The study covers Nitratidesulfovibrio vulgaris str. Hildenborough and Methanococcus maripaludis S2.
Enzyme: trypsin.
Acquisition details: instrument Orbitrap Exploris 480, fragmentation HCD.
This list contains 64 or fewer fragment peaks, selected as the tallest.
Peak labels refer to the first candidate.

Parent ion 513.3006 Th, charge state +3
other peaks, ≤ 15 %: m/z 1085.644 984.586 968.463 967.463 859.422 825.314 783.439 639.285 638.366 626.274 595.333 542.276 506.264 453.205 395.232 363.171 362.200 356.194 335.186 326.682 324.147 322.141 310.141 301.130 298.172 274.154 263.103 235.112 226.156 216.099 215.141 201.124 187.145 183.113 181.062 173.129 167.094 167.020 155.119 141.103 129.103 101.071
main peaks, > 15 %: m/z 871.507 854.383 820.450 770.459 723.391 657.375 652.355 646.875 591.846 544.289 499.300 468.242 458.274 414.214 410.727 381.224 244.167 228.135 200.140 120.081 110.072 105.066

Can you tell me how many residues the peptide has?
The peptide is 13 residues long.

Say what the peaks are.
101.071 is immonium Q; 110.072 is immonium H; 129.103 is y1-H2O; 200.140 is a2; 226.156 is y2-H2O; 228.135 is b2; 244.167 is y2; 356.194 is b3; 381.224 is y3; 414.214 is int. LYH; 544.289 is y4; 591.846 is y10++; 646.875 is y11-H2O++; 657.375 is y5; 770.459 is y6; 871.507 is y7; 984.586 is y8; 1085.644 is y9

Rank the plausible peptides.
NIQPTLTLLYHPK - 99%
Likely co-fragmented peptide: SQWHSLDLFDPAGHPVSR, charge 4, m/z 513.01; its peaks: 216.099 is b2; 458.274 is y4; 595.333 is y5; 626.274 is b5; 652.355 is y6; 723.391 is y7; 820.450 is y8; 854.383 is b7; 967.463 is b8